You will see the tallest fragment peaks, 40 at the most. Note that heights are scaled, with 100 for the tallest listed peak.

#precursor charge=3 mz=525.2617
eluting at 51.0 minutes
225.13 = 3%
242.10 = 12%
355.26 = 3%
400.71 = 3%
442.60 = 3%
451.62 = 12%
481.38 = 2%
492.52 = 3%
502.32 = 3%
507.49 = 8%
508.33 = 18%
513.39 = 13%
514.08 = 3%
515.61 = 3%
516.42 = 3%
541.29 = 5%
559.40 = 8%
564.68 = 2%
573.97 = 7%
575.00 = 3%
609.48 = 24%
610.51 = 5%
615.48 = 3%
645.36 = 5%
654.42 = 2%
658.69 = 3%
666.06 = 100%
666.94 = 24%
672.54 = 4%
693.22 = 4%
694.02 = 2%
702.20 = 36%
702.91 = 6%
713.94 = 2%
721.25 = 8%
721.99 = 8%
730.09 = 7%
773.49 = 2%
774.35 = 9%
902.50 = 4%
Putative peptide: GISSTIIQEN[Deamidated]GYYK
Certainty: 90%
Modifications: deamidation on N10 | Chemical formula: C70H108N16O25 | Calculated monoisotopic mass: 1572.7672 Da | Precursor mass error: -2.5 ppm | Cleavages seen: 6 of 13 | Measured neutral mass: 1572.763 Da
Labelled peaks: 451.62 = y7++, 508.33 = y8++, 513.39 = y4-NH3, 541.29 = b6-H2O, 559.40 = b6, 615.48 = y10++, 645.36 = y5, 654.42 = b7-H2O, 672.54 = b7, 702.20 = y12++, 774.35 = y6, 902.50 = y7

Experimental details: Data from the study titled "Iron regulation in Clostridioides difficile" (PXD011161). Origin (species): Clostridioides difficile 050-P50-2011. Peptides were produced with trypsin as the protease. For these measurements the instrument was LTQ Orbitrap Elite and fragmentation was done by CID. The fragment scans are low resolution (about ±0.5 m/z).